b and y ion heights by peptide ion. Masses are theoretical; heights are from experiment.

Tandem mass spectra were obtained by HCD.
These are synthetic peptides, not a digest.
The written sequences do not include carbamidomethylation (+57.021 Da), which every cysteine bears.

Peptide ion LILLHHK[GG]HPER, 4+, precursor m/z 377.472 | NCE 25
175.119; 4 "y1"
201.111; 7 "y3++"
227.175; 12 "b2"
269.640; 2 "y4++"
304.162; 2 "y2"
306.495; 1 "y6+++"
352.181; 18 "y7+++"
364.234; 4 "b6++"
389.876; 15 "y8+++"
390.709; 4 "y5++"
401.214; 20 "y3"
427.571; 100 "y9+++"
459.239; 23 "y6++"
465.265; 52 "y10+++"
527.768; 34 "y7++"
538.273; 6 "y4"
584.310; 30 "y8++"
640.852; 16 "y9++"
780.411; 4 "y5"
917.470; 4 "y6"

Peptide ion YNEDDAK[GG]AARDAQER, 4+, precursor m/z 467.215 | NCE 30
175.119; 9 "y1"
278.114; 8 "b2"
304.162; 2 "y2"
386.871; 3 "y9+++"
387.696; 3 "y6++"
407.156; 3 "b3"
410.550; 6 "y10+++"
423.215; 18 "y7++"
432.220; 3 "y3"
448.892; 2 "y11+++"
458.733; 100 "y8++"
487.234; 1 "y12+++"
503.257; 5 "y4"
522.183; 1 "b4"
530.249; 4 "y13+++"
568.263; 2 "y14+++"
579.802; 20 "y9++"
615.321; 13 "y10++"
618.284; 3 "y5"
637.210; 2 "b5"
672.834; 13 "y11++"
708.247; 1 "b6"
730.348; 27 "y12++"
794.869; 8 "y13++"

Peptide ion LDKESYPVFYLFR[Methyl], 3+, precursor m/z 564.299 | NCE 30
189.135; 7 "y1"
229.118; 2 "b2"
306.679; 2 "y4++"
336.203; 14 "y2"
357.213; 1 "b3"
380.213; 2 "y5++"
417.206; 11 "b7++"
449.287; 34 "y3"
478.274; 5 "y7++"
486.256; 3 "b4"
573.288; 2 "b5"
612.350; 47 "y4"
731.890; 1 "y11++"
736.351; 30 "b6"
759.419; 100 "y5"
833.404; 2 "b7"
858.487; 11 "y6"
932.472; 12 "b8"
955.540; 6 "y7"
1079.541; 3 "b9"

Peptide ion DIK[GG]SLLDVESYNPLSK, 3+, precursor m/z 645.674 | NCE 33
147.113; 15 "y1"
229.118; 27 "b2"
234.145; 22 "y2"
444.282; 68 "y4"
471.256; 25 "b3"
558.325; 26 "y5"
671.372; 42 "b5"
721.388; 30 "y6"
784.456; 8 "b6"
808.420; 100 "y7"
899.483; 48 "b7"
937.463; 69 "y8"
998.552; 13 "b8"
1036.531; 11 "y9"
1151.558; 14 "y10"

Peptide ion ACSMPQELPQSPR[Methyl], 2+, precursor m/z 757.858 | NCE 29
232.075; 9 "b2"
286.187; 3 "y2"
319.107; 25 "b3"
373.219; 3 "y3"
450.148; 3 "b4"
533.288; 44 "y9++"
598.331; 48 "y5"
598.808; 6 "y10++"
711.415; 13 "y6"
804.302; 2 "b7"
840.457; 9 "y7"
917.386; 4 "b8"
968.516; 5 "y8"
1065.569; 100 "y9"
1196.609; 5 "y10"
1283.641; 12 "y11"

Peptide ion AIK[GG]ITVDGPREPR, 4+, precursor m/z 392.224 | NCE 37
175.119; 22 "y1"
185.128; 8 "b2"
214.137; 2 "b3++"
272.172; 100 "y2"
327.688; 2 "y5++"
356.198; 87 "y6++"
401.214; 4 "y3"
413.712; 7 "y7++"
427.266; 12 "b3"
463.246; 11 "y8++"
513.770; 34 "y9++"
570.312; 14 "y10++"
711.390; 3 "y6"

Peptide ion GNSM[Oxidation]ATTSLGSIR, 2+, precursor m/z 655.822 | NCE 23
172.072; 10 "b2"
175.119; 18 "y1"
259.104; 13 "b3"
288.203; 11 "y2"
375.235; 20 "y3"
406.139; 20 "b4"
432.257; 68 "y4"
477.176; 25 "b5"
526.774; 20 "y10++"
545.341; 27 "y5"
570.290; 89 "y11++"
578.224; 17 "b6"
627.311; 5 "y12++"
632.373; 58 "y6"
679.272; 7 "b7"
733.420; 77 "y7"
766.304; 4 "b8"
834.468; 100 "y8"
879.388; 8 "b9"
905.505; 90 "y9"
936.409; 3 "b10"
1023.441; 1 "b11"
1052.541; 16 "y10"
1136.525; 2 "b12"
1139.573; 11 "y11"

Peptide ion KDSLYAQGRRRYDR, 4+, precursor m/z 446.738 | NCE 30
175.119; 59 "y1"
244.129; 3 "b2"
305.159; 2 "y4++"
447.569; 5 "y10+++"
485.264; 3 "y11+++"
498.936; 3 "b12+++"
514.275; 44 "y12+++"
537.278; 25 "b13+++"
552.617; 100 "y13+++"

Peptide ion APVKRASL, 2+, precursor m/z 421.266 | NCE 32
132.102; 2 "y1"
169.097; 14 "b2"
219.134; 2 "y2"
268.166; 2 "b3"
276.684; 1 "b5++"
337.221; 5 "y6++"
355.719; 3 "b7++"
385.748; 100 "y7++"
446.272; 8 "y4"
574.367; 57 "y5"
673.436; 64 "y6"
770.488; 20 "y7"

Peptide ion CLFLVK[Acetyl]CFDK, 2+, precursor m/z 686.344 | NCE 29
147.113; 12 "y1"
274.122; 72 "b2"
409.208; 5 "y3"
421.190; 53 "b3"
534.274; 11 "b4"
549.786; 4 "y8++"
569.239; 24 "y4"
739.344; 51 "y5"
838.413; 55 "y6"
951.497; 52 "y7"
1098.565; 100 "y8"
1211.649; 5 "y9"

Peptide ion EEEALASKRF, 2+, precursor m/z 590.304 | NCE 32
259.092; 22 "b2"
304.679; 3 "y5++"
322.187; 7 "y2"
361.221; 8 "y6++"
388.135; 15 "b3"
396.740; 9 "y7++"
450.282; 8 "y3"
459.172; 10 "b4"
461.261; 15 "y8++"
507.764; 13 "b9++"
525.783; 9 "y9++"
537.314; 42 "y4"
608.352; 100 "y5"
721.436; 58 "y6"
792.473; 44 "y7"
921.515; 38 "y8"
1050.558; 2 "y9"

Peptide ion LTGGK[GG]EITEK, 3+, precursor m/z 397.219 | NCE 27
147.113; 49 "y1"
215.139; 47 "b2"
276.155; 35 "y2"
286.164; 3 "b5++"
377.203; 100 "y3"
431.237; 72 "y6++"
459.748; 76 "y7++"
488.259; 50 "y8++"
490.287; 47 "y4"
538.783; 70 "y9++"
571.320; 6 "b5"
619.330; 55 "y5"
700.362; 24 "b6"
861.468; 18 "y6"
918.489; 15 "y7"
975.511; 6 "y8"

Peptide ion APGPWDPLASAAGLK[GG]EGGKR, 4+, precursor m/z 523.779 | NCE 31
169.097; 4 "b2"
175.119; 13 "y1"
226.119; 4 "b3"
343.865; 5 "y9+++"
394.722; 15 "y6++"
417.257; 23 "y4"
451.264; 27 "y7++"
479.775; 75 "y8++"
509.251; 5 "b5"
515.294; 99 "y9++"
546.299; 31 "y5"
550.812; 54 "y10++"
594.328; 100 "y11++"
624.278; 80 "b6"
629.847; 99 "y12++"
721.330; 37 "b7"
734.915; 8 "y14++"
788.437; 35 "y6"
834.414; 55 "b8"
901.521; 8 "y7"
905.452; 15 "b9"
958.543; 23 "y8"
992.484; 6 "b10"
1029.580; 11 "y9"

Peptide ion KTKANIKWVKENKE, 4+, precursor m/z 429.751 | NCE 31
148.060; 62 "y1"
230.150; 23 "b2"
276.155; 21 "y2"
324.172; 15 "y5++"
328.708; 3 "b6++"
373.706; 5 "y6++"
390.198; 21 "y3"
392.756; 5 "b7++"
429.907; 54 "y10+++"
442.935; 5 "b11+++"
453.586; 8 "y11+++"
466.745; 21 "y7++"
480.949; 13 "b12+++"
485.795; 5 "b8++"
496.284; 28 "y12+++"
519.241; 36 "y4"
523.647; 10 "b13+++"
529.967; 100 "y13+++"
530.793; 31 "y8++"
535.329; 10 "b9++"
587.335; 10 "y9++"
644.356; 13 "y10++"
647.336; 38 "y5"
656.409; 15 "b6"
679.875; 67 "y11++"
720.920; 10 "b12++"
743.922; 5 "y12++"
746.404; 15 "y6"
932.484; 15 "y7"
1060.579; 3 "y8"